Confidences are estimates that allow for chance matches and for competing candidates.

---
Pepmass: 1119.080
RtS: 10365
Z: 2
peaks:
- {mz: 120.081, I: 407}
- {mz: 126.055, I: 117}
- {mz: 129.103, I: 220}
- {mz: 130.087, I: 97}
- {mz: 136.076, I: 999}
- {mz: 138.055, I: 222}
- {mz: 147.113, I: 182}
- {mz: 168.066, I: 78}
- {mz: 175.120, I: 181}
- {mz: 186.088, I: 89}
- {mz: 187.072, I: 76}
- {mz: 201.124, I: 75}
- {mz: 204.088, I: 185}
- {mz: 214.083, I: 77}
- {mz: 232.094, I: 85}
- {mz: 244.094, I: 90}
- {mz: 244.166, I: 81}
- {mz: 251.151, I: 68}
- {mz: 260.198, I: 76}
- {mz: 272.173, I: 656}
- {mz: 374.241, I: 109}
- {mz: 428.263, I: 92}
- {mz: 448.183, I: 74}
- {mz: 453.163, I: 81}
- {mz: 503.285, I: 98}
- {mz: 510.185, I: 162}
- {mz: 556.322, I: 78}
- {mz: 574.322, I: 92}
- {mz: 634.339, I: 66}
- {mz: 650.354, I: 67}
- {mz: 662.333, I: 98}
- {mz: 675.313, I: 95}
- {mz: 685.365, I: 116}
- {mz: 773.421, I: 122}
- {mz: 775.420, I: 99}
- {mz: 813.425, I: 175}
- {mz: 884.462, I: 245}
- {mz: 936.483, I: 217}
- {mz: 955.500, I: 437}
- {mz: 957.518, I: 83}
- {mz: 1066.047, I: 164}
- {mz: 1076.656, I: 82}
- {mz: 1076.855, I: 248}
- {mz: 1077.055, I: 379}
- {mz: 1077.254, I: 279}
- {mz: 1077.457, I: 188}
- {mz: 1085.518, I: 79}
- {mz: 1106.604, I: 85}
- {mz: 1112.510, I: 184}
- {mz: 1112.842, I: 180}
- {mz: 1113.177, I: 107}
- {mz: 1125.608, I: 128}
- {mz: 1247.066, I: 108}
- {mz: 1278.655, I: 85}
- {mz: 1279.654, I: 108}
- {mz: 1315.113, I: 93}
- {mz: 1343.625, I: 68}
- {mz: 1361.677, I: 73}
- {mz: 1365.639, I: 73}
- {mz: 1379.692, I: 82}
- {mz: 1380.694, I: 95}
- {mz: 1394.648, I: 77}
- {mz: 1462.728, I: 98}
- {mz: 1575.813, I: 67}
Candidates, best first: {"YLTHFLTIYNSAYFQDIK": "very high"}
PTMs: none; Elemental formula: C108H153N23O29; Calculated mass: 2236.1205 Da; Share of listed intensity explained: 31%; Organism: Bombyx mori; Neutral mass: 2236.145 Da
Ions assigned: [(120.081, "imm(F)"), (129.103, "y1-H2O"), (130.087, "y1-NH3"), (136.076, "imm(Y)"), (147.113, "y1"), (260.198, "y2"), (503.285, "y4"), (634.339, "a5"), (650.354, "y5"), (662.333, "b5"), (775.420, "b6"), (813.425, "y6"), (884.462, "y7"), (1361.677, "y11"), (1462.728, "y12"), (1575.813, "y13")]
Probably mixed in: FGNEINPDGSYTYFYETNNGIAAQEQGVPR (3+, m/z 1117.85): y1 175.120, y2 272.173, y4 428.263, b4 448.183, y5 556.322, b6 675.313, y6 685.365, y9 955.500, y11 1125.608

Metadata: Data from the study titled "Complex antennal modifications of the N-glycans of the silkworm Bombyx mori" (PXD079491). Organism of origin: Bombyx mori. Silkworm proteins, HILIC-enriched and trypsin-digested in solution (or gel bands in-gel digested), run on an Ultimate 3000 nano-HPLC with PepMap precolumn and a Q Exactive HF by LC-MS/MS. Conditions of this sample: extract: HILIC glycopeptide enrichment, trypsin in-solution digest. Proteolysis: trypsin. Fragmentation: HCD; instrument: Q Exactive HF.